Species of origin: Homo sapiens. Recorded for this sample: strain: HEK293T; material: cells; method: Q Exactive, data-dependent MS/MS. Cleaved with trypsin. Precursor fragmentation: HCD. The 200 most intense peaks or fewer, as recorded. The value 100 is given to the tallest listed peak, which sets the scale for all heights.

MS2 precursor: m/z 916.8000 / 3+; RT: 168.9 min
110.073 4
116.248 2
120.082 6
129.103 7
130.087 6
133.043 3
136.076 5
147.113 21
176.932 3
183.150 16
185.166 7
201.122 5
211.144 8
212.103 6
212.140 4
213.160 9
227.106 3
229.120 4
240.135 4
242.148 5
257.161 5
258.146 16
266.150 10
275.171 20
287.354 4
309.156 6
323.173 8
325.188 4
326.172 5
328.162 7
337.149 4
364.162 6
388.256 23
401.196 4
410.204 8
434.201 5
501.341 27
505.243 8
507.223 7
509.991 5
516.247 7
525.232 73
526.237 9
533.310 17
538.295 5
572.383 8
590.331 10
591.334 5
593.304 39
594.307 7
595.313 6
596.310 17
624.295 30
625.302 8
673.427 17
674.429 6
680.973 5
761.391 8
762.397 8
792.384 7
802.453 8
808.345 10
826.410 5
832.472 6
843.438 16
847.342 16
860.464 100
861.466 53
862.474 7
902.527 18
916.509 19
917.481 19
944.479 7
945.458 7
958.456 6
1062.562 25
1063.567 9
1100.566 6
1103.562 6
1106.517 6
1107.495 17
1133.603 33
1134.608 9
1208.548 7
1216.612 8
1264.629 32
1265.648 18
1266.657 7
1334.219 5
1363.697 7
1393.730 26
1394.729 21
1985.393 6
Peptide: AAQGPPAPAVPPNTDVMAC[Carbamidomethyl]TQTALLQK at M+1 (85%)
Protein: Protein ZNRD2 (ZNRD2, O60232)
Protein's organism: Homo sapiens
Peak identities: 147.113 y1, 275.171 y2, 388.256 y3, 501.341 y4, 572.383 y5, 673.427 y6, 902.527 y8, 1062.562 y9, 1133.603 y10, 1264.629 y11, 1363.697 y12, 944.479 y17++, 328.162 b4, 593.304 b7, 761.391 b9, 860.464 b10, 129.103 y1-H2O, 130.087 y1-NH3, 257.161 y2-H2O, 258.146 y2-NH3, 505.243 b6-NH3, 843.438 b10-NH3, 832.472 a10, 212.103 internal PN, 240.135 internal APA, 242.148 internal LQ, 266.150 internal PPA, 309.156 internal PPN, 323.173 internal GPPA, 410.204 internal PPNT, 525.232 internal PPNTD, 533.310 internal PPAPAV, 624.295 internal PPNTDV, 133.043 imm C(cam), 526.237 internal PPNTD iso1, 594.307 b7 iso1, 595.313 b7 iso2, 625.302 internal PPNTDV iso1, 674.429 y6 iso1, 762.397 b9 iso1, 861.466 b10 iso1, 862.474 b10 iso2, 1063.567 y9 iso1, 1134.608 y10 iso1